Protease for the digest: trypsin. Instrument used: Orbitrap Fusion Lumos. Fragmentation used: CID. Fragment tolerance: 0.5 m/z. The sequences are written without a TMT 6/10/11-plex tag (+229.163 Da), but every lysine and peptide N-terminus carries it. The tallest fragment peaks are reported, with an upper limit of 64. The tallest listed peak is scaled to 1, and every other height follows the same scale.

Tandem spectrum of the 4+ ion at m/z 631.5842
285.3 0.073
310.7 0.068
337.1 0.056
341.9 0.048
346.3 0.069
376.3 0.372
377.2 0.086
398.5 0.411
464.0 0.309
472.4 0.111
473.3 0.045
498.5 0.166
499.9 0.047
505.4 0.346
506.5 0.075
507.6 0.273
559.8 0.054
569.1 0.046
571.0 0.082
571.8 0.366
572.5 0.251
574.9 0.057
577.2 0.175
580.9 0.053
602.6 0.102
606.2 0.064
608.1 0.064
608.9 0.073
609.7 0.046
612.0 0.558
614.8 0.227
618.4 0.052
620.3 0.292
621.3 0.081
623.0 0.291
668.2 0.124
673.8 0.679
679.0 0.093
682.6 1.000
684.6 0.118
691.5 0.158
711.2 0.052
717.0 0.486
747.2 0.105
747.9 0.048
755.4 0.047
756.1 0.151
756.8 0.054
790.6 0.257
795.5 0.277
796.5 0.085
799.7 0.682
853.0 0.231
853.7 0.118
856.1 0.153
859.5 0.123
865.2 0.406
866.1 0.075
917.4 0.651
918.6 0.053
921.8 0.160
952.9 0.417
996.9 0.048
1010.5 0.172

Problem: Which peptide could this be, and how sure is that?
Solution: NGAPIIMSFPHFYQADEK (confident)

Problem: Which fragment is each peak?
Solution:
| m/z | ion |
|---|---|
| 376.3 | y(1) |
| 505.4 | y(2) |
| 310.7 | y(3)^2 |
| 691.5 | y(4) |
| 346.3 | y(4)^2 |
| 682.6 | y(9)^2 |
| 756.1 | y(10)^2 |
| 799.7 | y(11)^2 |
| 865.2 | y(12)^2 |
| 577.2 | y(12)^3 |
| 921.8 | y(13)^2 |
| 614.8 | y(13)^3 |
| 472.4 | b(3) |
| 795.5 | b(6) |
| 464.0 | b(7)^2 |
| 580.9 | b(9)^2 |
| 853.0 | b(13)^2 |
| 917.4 | b(14)^2 |
| 952.9 | b(15)^2 |
| 1010.5 | b(16)^2 |
| 790.6 | y(11)-18^2 |
| 856.1 | y(12)-18^2 |
| 571.8 | b(9)-18^2 |
| 620.3 | y(3) or b(10)-18^2 |
| 377.2 | y(1) iso1 |
| 473.3 | b(3) iso1 |
| 506.5 | y(2) iso1 |
| 796.5 | b(6) iso1 |